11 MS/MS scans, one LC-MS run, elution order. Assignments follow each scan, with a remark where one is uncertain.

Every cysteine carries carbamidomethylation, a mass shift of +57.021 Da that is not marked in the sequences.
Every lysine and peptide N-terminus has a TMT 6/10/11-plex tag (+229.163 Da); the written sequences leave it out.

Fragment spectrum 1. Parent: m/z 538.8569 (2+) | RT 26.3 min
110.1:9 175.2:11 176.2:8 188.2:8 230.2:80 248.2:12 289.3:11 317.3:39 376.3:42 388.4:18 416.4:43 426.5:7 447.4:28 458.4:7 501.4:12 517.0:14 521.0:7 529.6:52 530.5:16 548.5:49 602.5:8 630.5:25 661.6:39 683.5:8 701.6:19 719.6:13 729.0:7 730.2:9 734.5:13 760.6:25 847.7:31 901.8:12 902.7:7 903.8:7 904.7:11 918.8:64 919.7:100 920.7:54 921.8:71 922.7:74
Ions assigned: -
Potential peptides: not identified

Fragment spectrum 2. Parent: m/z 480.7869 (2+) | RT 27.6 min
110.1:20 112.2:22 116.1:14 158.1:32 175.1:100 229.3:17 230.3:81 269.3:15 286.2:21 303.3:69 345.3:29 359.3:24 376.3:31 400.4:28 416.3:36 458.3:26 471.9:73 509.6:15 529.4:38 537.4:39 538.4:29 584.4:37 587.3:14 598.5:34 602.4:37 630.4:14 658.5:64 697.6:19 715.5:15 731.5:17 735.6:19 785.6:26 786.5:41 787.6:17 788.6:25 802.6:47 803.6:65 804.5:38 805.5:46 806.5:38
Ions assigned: -
Potential peptides: unidentified

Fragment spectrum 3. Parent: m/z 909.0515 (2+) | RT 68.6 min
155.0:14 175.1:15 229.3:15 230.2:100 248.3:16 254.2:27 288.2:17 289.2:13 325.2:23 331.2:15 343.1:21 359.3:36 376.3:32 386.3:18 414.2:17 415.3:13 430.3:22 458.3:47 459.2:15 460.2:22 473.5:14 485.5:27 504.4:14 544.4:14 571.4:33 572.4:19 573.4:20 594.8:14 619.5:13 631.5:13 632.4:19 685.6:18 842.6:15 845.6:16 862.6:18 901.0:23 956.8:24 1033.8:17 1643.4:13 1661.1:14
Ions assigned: -
Potential peptides: no peptide assigned

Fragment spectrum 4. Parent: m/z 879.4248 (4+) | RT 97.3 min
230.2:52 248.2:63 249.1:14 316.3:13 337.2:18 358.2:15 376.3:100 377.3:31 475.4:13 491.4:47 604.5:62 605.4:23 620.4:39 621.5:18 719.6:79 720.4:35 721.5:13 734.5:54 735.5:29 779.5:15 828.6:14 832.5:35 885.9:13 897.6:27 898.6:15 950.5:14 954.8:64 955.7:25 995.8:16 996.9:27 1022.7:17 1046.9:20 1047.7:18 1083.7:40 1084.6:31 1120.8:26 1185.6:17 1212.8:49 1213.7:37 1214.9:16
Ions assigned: -
Potential peptides: none found

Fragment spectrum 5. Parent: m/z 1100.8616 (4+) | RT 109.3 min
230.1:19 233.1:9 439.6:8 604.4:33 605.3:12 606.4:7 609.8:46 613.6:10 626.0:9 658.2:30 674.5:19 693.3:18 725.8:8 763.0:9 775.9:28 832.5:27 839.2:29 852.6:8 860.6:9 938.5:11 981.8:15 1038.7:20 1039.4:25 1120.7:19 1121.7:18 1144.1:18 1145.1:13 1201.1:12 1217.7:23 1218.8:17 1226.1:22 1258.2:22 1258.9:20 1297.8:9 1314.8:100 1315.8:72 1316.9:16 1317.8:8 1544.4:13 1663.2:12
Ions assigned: -
Potential peptides: unassigned

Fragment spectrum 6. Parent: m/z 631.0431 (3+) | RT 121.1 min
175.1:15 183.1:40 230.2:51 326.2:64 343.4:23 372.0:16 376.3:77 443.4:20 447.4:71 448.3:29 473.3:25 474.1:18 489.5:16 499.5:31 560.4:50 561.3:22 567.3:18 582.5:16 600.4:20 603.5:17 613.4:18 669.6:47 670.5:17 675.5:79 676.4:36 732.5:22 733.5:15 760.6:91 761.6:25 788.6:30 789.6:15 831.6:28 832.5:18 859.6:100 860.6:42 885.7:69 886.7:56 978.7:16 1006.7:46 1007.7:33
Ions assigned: -
Potential peptides: none found

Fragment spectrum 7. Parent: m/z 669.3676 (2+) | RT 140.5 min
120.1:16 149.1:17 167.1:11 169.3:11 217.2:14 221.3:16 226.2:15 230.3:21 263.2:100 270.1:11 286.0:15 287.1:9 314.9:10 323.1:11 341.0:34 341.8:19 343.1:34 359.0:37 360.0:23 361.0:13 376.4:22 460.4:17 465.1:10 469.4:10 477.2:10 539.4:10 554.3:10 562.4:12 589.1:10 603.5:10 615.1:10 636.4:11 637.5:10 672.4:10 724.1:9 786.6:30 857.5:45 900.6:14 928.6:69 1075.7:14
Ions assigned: -
Potential peptides: unidentified

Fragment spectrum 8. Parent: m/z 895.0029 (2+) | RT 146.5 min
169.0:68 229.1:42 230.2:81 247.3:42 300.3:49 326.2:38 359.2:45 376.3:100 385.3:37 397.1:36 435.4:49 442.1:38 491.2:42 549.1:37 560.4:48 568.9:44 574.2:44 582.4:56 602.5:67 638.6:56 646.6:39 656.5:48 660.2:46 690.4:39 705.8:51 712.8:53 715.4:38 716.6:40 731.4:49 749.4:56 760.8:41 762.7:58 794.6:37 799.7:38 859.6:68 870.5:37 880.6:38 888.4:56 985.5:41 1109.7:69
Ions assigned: -
Potential peptides: unassigned

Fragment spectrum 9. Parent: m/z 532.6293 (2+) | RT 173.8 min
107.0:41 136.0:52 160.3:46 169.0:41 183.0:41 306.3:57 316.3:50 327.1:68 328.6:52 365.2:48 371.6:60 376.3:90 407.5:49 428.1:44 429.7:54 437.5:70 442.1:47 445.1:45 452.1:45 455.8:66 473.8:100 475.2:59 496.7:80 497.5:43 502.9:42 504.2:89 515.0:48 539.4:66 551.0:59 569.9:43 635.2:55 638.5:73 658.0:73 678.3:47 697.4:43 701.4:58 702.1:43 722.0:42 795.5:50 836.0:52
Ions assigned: -
Potential peptides: unassigned

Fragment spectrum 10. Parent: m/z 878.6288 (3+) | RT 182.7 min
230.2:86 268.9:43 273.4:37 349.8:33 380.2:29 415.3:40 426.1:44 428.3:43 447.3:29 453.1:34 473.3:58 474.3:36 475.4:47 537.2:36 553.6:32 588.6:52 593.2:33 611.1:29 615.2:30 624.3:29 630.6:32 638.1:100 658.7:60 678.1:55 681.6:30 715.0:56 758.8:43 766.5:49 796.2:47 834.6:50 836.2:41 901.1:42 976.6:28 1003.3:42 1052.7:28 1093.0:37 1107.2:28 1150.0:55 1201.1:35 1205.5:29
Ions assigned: -
Potential peptides: no peptide assigned

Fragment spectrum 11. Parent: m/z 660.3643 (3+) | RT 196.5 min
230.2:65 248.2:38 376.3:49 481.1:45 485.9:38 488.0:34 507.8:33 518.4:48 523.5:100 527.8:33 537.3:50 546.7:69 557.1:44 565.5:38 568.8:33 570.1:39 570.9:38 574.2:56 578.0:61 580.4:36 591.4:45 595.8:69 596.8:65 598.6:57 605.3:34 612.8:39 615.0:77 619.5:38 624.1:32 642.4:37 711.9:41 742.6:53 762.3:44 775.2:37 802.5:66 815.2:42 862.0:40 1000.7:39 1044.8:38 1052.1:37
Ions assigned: -
Potential peptides: unidentified

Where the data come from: Organism of origin: Homo sapiens. The peptides come from proteins digested with trypsin. Fragmentation by HCD; spectra measured on Orbitrap Fusion. The fragment scans are low resolution (about ±0.5 m/z).